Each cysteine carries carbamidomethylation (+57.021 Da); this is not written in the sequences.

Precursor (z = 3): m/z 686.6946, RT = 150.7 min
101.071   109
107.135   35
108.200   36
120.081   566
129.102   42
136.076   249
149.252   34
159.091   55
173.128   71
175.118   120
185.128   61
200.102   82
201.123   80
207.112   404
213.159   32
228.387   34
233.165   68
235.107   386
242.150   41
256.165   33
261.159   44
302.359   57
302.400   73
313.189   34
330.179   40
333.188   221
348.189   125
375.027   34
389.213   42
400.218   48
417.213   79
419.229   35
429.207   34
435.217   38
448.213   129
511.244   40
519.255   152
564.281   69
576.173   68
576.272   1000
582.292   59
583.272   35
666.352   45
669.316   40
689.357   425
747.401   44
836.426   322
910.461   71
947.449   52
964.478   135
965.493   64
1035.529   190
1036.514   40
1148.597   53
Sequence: AYISFIQSLAQFLGADASR (confidence 99%)
PTMs: none; Calculated monoisotopic mass: 2057.0582 Da; Matched intensity: 87%; Bond coverage: 14 of 18; Protein match: Nck-associated protein 1-like (Nckap1l, Q8K1X4); Protein positions: 746-764; Species: Mus musculus
Peak annotations:
- imm. Q, 101.07
- imm. F, 120.08
- imm. Y, 136.08
- internal IS-CO, 173.13
- y1, 175.12
- internal LA, 185.13
- internal AQ, 200.10
- internal IS, 201.12
- a2, 207.11
- internal FI-CO, 233.17
- b2, 235.11
- internal IQ, 242.15
- internal FI, 261.16
- internal LAQ, 313.19
- b3-H2O, 330.18
- y3, 333.19
- b3, 348.19
- internal FIQ, 389.21
- internal QSLA, 400.22
- b4-H2O, 417.21
- b4, 435.22
- y4, 448.21
- y5, 519.26
- b5-H2O, 564.28
- y6, 576.27
- b5, 582.29
- y7, 689.36
- y8, 836.43
- b8, 910.46
- y9-NH3, 947.45
- y9, 964.48
- y9 isotope, 965.49
- y10, 1035.53
- y11, 1148.60

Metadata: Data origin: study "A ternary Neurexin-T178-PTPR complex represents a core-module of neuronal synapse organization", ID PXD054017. The study covers Mus musculus and Rattus norvegicus. Conditions of this sample: material: brain membrane fraction; treatment: none (input membranes); method: Q Exactive HF-X, HCD top25. The digest was prepared with trypsin. Fragmentation technique: HCD.